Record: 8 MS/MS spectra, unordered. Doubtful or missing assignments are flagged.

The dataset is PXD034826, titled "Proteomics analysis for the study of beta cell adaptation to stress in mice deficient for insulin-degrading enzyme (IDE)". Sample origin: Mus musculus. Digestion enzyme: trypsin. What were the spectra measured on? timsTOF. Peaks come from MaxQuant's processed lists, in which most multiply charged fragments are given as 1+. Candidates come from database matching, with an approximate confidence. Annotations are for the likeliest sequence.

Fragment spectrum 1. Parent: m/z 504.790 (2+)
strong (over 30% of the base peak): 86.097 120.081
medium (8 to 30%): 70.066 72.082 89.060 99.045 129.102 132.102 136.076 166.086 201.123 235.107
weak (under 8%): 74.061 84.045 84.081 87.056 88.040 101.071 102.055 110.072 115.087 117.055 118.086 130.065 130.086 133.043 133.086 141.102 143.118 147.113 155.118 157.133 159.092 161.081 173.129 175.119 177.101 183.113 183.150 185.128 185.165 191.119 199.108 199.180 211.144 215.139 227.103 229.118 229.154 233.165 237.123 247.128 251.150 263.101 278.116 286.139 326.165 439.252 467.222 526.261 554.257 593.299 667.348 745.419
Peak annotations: {"70.066": "P immonium", "74.061": "T immonium", "86.097": "L/I immonium", "88.040": "D immonium", "110.072": "H immonium", "132.102": "y1", "173.129": "a2", "183.113": "b2-H2O", "201.123": "b2", "467.222": "int TDHI", "526.261": "a5", "554.257": "b5", "667.348": "b6"}
Sequences that fit:
#1 LSTDHIPIL [0.35]
#2 something unlisted [0.65]
Measured neutral mass: 1007.565 Da

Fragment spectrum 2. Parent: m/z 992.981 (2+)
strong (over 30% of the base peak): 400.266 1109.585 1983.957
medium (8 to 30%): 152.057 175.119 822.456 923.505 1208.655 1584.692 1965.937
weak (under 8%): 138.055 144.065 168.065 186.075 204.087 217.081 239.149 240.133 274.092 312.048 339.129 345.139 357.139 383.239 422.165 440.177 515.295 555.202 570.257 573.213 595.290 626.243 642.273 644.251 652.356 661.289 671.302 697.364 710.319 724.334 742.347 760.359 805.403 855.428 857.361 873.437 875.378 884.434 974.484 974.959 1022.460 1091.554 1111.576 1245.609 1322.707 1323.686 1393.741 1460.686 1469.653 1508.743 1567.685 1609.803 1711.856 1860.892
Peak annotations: {"175.119": "y1", "217.081": "b2", "357.139": "b4-H2O", "383.239": "y3-NH3", "400.266": "y3", "515.295": "y4", "573.213": "b6-H2O", "644.251": "b7-H2O", "652.356": "y5", "697.364": "y12^2", "805.403": "y14^2", "822.456": "y7", "857.361": "b9-H2O", "875.378": "b9", "884.434": "y16^2", "923.505": "y8", "1091.554": "y9-H2O", "1109.585": "y9", "1208.655": "y10", "1322.707": "y11", "1393.741": "y12", "1469.653": "b14", "1508.743": "y13", "1567.685": "b15-NH3", "1584.692": "b15", "1609.803": "y14", "1983.957": "prec"}
Sequences that fit:
#1 ESGTTDANVWTGLHDPKR isolated at M+1 [0.99]
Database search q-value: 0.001; Measured neutral mass: 1983.947 Da (M+1 peak)

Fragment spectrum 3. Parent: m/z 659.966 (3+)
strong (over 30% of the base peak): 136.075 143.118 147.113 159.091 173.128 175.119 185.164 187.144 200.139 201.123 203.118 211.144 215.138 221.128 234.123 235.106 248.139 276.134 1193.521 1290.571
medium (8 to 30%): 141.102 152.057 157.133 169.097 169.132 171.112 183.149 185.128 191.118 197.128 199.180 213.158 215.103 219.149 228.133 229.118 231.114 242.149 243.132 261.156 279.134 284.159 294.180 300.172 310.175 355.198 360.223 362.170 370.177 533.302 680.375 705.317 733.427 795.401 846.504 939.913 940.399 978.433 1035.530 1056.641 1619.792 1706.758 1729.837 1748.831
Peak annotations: {"175.119": "y1", "533.302": "y5", "680.375": "y6", "795.401": "y7", "939.913": "y17^2", "1193.521": "y10", "1290.571": "y11", "1706.758": "y15"}
Sequences that fit:
#1 VGDTSLDPNDFDFTVTGR with a sodium ion in place of a proton (+21.982 Da); the site is not settled [0.40]
#2 something unlisted [0.60]
Measured neutral mass: 1976.876 Da

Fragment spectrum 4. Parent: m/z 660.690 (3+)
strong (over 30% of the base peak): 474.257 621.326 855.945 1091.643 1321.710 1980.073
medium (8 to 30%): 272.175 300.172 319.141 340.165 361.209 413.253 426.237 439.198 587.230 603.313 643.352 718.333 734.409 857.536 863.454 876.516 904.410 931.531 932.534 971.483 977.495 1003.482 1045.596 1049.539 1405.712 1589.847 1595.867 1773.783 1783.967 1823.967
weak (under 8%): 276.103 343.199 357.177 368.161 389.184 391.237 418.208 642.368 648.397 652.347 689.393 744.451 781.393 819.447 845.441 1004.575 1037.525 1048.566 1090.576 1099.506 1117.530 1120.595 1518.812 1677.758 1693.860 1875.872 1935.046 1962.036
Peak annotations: {"391.237": "y3", "689.393": "y6", "855.945": "y15^2", "931.531": "y8", "1049.539": "b9", "1405.712": "b12", "1518.812": "b13", "1589.847": "b14", "1595.867": "y14", "1693.860": "y15-NH3", "1823.967": "y16", "1980.073": "prec"}
Sequences that fit:
#1 [Carbamidomethyl]-VIDKDGIHNLENIAFPK [0.35]
#2 something unlisted [0.65]
Measured neutral mass: 1979.048 Da

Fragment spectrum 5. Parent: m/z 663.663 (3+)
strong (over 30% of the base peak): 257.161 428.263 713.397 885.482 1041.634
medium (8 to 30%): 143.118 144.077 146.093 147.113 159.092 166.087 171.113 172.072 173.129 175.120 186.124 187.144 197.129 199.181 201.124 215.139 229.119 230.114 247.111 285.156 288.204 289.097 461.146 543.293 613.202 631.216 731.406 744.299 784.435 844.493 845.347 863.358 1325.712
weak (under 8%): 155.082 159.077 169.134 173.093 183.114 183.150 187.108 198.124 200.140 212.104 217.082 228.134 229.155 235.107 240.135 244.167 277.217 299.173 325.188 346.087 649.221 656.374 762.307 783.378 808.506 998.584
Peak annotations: {"175.120": "y1", "212.104": "int TAG-H2O", "230.114": "int TAG", "289.097": "b2", "428.263": "y4", "461.146": "b4", "543.293": "y5", "631.216": "b6-H2O", "649.221": "b6", "656.374": "y6", "713.397": "y7", "744.299": "b7-H2O", "762.307": "b7", "784.435": "y8", "845.347": "b8-H2O", "863.358": "b8", "885.482": "y9"}
Sequences that fit:
#1 [Carbamidomethyl]-AC[Carbamidomethyl]GDSTLTQITAGLDPVGR [0.70]
#2 something unlisted [0.30]
Measured neutral mass: 1987.967 Da

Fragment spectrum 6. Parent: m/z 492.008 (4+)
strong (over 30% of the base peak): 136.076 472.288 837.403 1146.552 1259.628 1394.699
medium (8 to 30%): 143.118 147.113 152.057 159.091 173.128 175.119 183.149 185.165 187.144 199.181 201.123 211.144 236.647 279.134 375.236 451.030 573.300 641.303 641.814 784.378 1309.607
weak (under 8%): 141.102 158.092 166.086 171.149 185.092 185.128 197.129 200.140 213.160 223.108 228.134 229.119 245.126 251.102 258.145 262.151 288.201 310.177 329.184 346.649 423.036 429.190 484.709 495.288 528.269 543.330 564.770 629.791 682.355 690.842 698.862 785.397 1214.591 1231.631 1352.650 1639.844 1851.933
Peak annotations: {"136.076": "Y immonium", "158.092": "y1-NH3", "173.128": "int SL-CO", "175.119": "y1", "183.149": "a2", "185.128": "int IA", "185.165": "int LV-CO", "201.123": "int SL", "211.144": "b2", "213.160": "int LV", "228.134": "y4-NH3^2", "236.647": "y4^2", "245.126": "y2-NH3", "262.151": "y2", "375.236": "y3", "472.288": "y4", "495.288": "b5", "543.330": "y5", "629.791": "y11^2", "1231.631": "a12", "1259.628": "b12", "1851.933": "y17"}
Sequences that fit:
#1 LPNGLVIASLENYAPLSR, carrying a calcium ion in place of two protons (+37.947 Da) at an undetermined site [0.90]
Measured neutral mass: 1964.003 Da

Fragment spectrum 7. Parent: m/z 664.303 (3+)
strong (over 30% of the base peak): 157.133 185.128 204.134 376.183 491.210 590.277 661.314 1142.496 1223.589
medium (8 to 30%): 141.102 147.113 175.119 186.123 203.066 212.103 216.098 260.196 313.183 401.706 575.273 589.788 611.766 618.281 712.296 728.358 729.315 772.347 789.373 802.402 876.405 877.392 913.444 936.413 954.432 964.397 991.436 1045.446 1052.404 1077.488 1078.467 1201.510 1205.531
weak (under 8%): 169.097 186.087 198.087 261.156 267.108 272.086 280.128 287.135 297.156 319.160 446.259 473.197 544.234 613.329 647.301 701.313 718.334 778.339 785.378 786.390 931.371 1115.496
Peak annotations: {"147.113": "y1", "157.133": "a2", "185.128": "b2", "186.087": "int GQ", "186.123": "y2-H2O", "198.087": "int QS-H2O", "203.066": "int SD", "204.134": "y2", "216.098": "int QS", "287.135": "int SQA", "313.183": "b3", "319.160": "y3", "376.183": "y4", "473.197": "y5-H2O", "491.210": "y5", "544.234": "int QK[Carbamidomethyl]DD", "590.277": "y6", "613.329": "b5", "661.314": "y7", "701.313": "b13^2", "728.358": "b6", "772.347": "y8-NH3", "785.378": "b7", "789.373": "y8", "876.405": "y9", "913.444": "b8", "991.436": "y10", "1078.467": "y11", "1115.496": "b10"}
Sequences that fit:
#1 AIQK[Carbamidomethyl]DDGQSDSQAVDGDGK [0.35]
#2 AIQKD[Carbamidomethyl]DGQSDSQAVDGDGK [0.35]
#3 something unlisted [0.30]
Measured neutral mass: 1989.887 Da

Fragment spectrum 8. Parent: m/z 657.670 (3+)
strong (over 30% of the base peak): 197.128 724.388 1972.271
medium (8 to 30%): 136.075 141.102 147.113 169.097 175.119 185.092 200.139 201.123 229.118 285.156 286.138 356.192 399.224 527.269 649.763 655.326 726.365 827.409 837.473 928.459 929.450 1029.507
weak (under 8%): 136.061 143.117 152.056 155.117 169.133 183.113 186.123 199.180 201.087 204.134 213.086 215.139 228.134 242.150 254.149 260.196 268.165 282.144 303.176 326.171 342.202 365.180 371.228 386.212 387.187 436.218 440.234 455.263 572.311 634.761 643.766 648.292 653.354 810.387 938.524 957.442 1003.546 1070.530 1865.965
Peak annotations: {"143.117": "a1", "175.119": "y1", "303.176": "y2", "342.202": "int EVI", "399.224": "int VIDA", "440.234": "y3", "527.269": "y4", "655.326": "y5", "726.365": "y6", "810.387": "y7-NH3", "827.409": "y7", "928.459": "y8", "1029.507": "y9"}
Sequences that fit:
#1 [Carbamidomethyl]-IMEVIDAITTTAQSHQR [0.45]
#2 IM[Carbamidomethyl]EVIDAITTTAQSHQR [0.20]
#3 IME[Carbamidomethyl]VIDAITTTAQSHQR [0.05]
#4 IMEVID[Carbamidomethyl]AITTTAQSHQR [0.05]
#5 something unlisted [0.25]
Measured neutral mass: 1969.988 Da